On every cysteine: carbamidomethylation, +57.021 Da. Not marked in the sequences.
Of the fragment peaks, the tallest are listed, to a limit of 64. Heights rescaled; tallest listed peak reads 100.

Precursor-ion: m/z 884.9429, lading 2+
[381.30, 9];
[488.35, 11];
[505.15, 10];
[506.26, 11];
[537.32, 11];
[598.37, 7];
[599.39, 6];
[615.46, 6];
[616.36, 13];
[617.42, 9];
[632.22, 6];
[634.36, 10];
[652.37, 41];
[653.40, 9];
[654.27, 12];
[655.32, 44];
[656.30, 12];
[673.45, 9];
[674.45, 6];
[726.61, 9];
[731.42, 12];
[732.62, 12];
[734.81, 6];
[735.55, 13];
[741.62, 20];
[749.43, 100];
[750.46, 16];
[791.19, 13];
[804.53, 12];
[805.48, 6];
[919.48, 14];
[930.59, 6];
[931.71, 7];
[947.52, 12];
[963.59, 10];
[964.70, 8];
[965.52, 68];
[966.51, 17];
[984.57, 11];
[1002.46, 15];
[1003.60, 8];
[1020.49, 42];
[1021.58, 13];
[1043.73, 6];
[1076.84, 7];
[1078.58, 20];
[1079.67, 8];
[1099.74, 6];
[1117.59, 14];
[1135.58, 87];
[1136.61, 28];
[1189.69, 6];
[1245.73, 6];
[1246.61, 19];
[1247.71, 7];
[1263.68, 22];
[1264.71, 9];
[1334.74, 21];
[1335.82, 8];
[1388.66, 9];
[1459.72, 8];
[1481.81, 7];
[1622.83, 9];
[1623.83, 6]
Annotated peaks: 381.30 is y3, 537.32 is y5, 652.37 is y6, 749.43 is y7, 965.52 is y9, 1078.58 is y10, 1135.58 is y11, 1263.68 is y12, 632.22 is y12++, 1334.74 is y13, 1481.81 is y14, 741.62 is y14++, 791.19 is y15++, 506.26 is b5, 634.36 is b6, 804.53 is b8, 919.48 is b9, 1020.49 is b10, 1117.59 is b11, 1388.66 is b14, 1459.72 is b15, 1622.83 is b16, 731.42 is y7-H2O, 947.52 is y9-H2O, 1245.73 is y12-H2O, 1246.61 is y12-NH3, 488.35 is b5-H2O, 616.36 is b6-H2O, 673.45 is b7-H2O, 1002.46 is b10-H2O, 653.40 is y6 iso1, 750.46 is y7 iso1, 805.48 is b8 iso1, 966.51 is y9 iso1, 1021.58 is b10 iso1, 1079.67 is y10 iso1, 1136.61 is y11 iso1, 1247.71 is y12-NH3 iso1, 1264.71 is y12 iso1, 1335.82 is y13 iso1, 1623.83 is b16 iso1
Proposed sequence: TSVFAQGLDTPN[+0.9840]GVAYK (strong)
Modifications: deamidation on N12
Chemical formula: C79H121N19O27
Calculated monoisotopic mass: 1767.8679 Da
Precursor mass error: +1.9 ppm
Bond coverage: 14 of 16
Source protein: L-sorbosone dehydrogenase (sndH, Q6MP75)
Residues: 73-89
Precursor neutral mass: 1767.871 Da
Order taken from the database: T1-S2, G13-V14

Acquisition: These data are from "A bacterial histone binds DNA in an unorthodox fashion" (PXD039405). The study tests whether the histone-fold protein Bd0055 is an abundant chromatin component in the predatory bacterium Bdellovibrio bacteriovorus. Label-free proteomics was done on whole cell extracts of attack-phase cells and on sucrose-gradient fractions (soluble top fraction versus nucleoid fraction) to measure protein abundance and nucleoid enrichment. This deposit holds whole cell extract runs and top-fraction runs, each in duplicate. Recorded for this sample: organism: Bdellovibrio bacteriovorus; material: cells; extract: sucrose gradient top fraction (soluble cytosolic proteins); method: LTQ Orbitrap Velos, CID, 120 min stepped gradient. Protein cleavage by trypsin. Fragmentation = CID. MS2 resolution: low (0.5 m/z tolerance).